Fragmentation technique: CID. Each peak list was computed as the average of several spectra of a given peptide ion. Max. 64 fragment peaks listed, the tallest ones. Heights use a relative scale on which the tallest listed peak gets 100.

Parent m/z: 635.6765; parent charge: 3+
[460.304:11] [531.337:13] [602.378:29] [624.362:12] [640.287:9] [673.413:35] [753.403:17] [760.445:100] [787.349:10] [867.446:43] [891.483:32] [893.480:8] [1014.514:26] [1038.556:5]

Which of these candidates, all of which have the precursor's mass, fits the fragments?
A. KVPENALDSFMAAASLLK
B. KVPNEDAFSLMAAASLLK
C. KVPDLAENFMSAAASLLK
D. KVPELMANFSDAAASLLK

Answer: C, KVPDLAENFMSAAASLLK. b and y ions matched to peaks: 6 for A, 4 for B, 11 for C and 4 for D.

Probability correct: 99%
Interpreted peaks:
ion	m/z
y_4	460.304
y_5	531.337
y_6	602.378
y_7	673.413
y_8	760.445
y_9	891.483
y_10	1038.556
b_6	624.362
b_7	753.403
b_8	867.446
b_9	1014.514
int PDLAEN	640.287